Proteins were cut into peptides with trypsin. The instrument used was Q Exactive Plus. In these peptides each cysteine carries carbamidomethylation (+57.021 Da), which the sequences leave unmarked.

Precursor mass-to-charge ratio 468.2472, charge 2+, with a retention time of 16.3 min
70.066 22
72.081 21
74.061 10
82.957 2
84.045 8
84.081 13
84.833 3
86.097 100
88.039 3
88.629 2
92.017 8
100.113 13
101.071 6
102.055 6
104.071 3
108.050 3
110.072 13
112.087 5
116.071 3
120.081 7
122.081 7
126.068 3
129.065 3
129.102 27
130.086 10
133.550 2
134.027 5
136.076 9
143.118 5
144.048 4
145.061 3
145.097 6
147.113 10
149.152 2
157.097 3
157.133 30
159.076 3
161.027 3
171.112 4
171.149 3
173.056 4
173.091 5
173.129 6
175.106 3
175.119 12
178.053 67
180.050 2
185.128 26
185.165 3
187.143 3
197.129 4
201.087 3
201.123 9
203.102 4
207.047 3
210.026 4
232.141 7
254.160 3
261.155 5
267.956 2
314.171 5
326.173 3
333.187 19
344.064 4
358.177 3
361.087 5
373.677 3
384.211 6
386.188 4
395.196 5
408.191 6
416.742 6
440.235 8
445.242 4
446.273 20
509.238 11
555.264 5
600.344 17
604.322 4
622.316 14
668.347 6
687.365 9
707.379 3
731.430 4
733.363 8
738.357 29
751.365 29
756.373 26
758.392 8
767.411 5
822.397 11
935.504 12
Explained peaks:
74.061: imm. T
84.045: imm. E-H2O
84.081: imm. K-NH3
86.097: imm. L/I
102.055: imm. E
129.102: y1-H2O
130.086: y1-NH3
147.113: y1
157.133: a2
185.128: b2
261.155: y2
314.171: b3
408.191: y3
445.242: y4-CH4SO
509.238: y4
622.316: y5
687.365: y6-CH4SO
751.365: y6
822.397: y7
Assignment: LAELTM[Oxidation]NK [99%]
Chemical formula: C39H70N10O14S
Calculated mass: 934.4794 Da
Precursor error: +0.5 ppm
Explained intensity: 38%
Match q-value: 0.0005
Residues the ladder does not order: none